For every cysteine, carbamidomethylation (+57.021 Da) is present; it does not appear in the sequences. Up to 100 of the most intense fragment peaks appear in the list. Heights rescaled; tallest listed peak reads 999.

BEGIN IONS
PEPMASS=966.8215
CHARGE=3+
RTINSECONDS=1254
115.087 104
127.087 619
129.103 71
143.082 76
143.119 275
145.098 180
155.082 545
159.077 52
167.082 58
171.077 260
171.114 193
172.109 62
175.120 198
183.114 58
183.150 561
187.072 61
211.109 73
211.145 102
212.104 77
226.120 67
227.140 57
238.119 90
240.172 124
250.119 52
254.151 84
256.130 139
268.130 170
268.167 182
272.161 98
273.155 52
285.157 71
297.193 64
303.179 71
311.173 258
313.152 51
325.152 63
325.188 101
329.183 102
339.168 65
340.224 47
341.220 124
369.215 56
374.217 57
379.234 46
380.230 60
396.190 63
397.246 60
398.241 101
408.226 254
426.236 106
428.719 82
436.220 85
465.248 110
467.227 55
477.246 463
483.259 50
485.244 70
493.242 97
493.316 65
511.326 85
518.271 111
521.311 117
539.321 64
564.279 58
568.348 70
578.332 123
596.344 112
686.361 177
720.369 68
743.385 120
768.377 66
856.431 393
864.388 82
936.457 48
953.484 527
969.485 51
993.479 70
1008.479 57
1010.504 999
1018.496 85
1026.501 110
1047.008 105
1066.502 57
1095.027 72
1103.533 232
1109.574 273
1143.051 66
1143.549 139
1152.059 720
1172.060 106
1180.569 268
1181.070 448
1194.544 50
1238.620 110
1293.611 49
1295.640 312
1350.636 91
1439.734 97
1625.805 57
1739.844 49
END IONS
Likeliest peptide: GLTGPIGPP[+15.9949]GP[+15.9949]AGANGEKGEVGPP[+15.9949]GPAGSAGAR
Match probability: 75%
Neutral mass: 2897.443 Da
Fragment annotation:
  127.09 internal GP-CO
  143.08 internal P[+15.9949]G-CO
  143.12 a2+
  155.08 internal GP
  159.08 internal TG
  171.08 internal P[+15.9949]G
  171.11 b2+
  175.12 y1+
  183.11 internal PP[+15.9949]-CO
  183.15 internal PI-CO
  187.07 internal GE
  211.11 internal PP[+15.9949]
  211.15 internal PI
  226.12 internal GPA
  238.12 internal TGP-H2O
  254.15 b3-H2O+
  256.13 internal TGP
  268.13 internal GPP[+15.9949]
  268.17 internal GPI
  272.16 b3+
  303.18 y3+
  311.17 b4-H2O+
  313.15 internal P[+15.9949]AGA
  325.15 internal GPP[+15.9949]G
  325.19 internal GPIG
  329.18 b4+
  339.17 internal P[+15.9949]GPA
  369.22 internal LTGP
  374.22 y4+
  396.19 internal P[+15.9949]GPAG
  398.24 a5+
  408.23 b5-H2O+
  426.24 b5+
  428.72 y10++
  436.22 internal PP[+15.9949]GPA
  477.25 y11++
  493.24 internal PP[+15.9949]GPAG
  511.33 a6+
  518.27 y6+
  521.31 b6-H2O+
  539.32 b6+
  568.35 a7+
  578.33 b7-H2O+
  596.34 b7+
  686.36 y8+
  743.39 y9+
  768.38 y17-NH3++
  856.43 y10+
  936.46 y11-NH3+
  953.48 y11+
  993.48 y12-NH3+
  1010.50 y12+
  1018.50 y23++
  1047.01 y24++
  1095.03 y25-NH3++
  1103.53 y25++
  1109.57 y13+
  1143.05 y26-H2O++
  1143.55 y26-NH3++
  1152.06 y26++
  1172.06 y27-NH3++
  1180.57 y27++
  1181.07 y27++ 13C
  1238.62 y14+
  1295.64 y15+

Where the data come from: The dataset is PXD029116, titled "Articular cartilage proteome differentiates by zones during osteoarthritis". In terms of species, the sample is from Homo sapiens. Conditions of this sample: material: articular cartilage; extract: superficial zone. The digestion used trypsin. Acquired on Q Exactive.